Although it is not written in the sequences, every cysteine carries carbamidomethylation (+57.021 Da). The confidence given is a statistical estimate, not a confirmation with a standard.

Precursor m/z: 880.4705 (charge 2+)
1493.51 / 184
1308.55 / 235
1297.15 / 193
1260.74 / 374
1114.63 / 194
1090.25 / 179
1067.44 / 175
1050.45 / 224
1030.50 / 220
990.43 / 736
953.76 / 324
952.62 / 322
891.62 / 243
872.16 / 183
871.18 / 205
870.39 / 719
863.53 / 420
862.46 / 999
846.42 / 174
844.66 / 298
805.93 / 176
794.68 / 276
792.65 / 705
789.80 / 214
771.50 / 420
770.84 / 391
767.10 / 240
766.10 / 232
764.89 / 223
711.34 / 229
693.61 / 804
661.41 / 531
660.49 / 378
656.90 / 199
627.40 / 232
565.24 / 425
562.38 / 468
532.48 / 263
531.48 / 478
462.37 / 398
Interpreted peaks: 565.24 is y4, 693.61 is y5, 792.65 is y6, 891.62 is y7, 990.43 is y8, 1260.74 is y11, 1067.44 is b11, 1308.55 is b13
Likeliest peptide: EIAADGNVVVVQINYR [high]
Modified residues: none
Formula: C77H126N22O25
Calculated monoisotopic mass: 1758.9264 Da
Explained intensity: 27%
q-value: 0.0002
Observed mass: 1758.926 Da

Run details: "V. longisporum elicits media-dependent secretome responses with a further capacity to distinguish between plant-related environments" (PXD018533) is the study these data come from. The sample was taken from Verticillium longisporum. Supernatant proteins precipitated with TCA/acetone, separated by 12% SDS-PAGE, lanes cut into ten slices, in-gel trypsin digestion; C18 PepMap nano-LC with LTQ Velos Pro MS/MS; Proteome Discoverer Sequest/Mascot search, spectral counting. Experimental condition: strain: Vl43; material: culture supernatant (exoproteome); medium: simulated xylem medium; time: 4 days in test medium after 4 days pre-culture. Proteolysis was carried out with trypsin. Spectra were acquired by CID fragmentation; the instrument was LTQ Orbitrap Velos. Fragment tolerance: 0.5 m/z.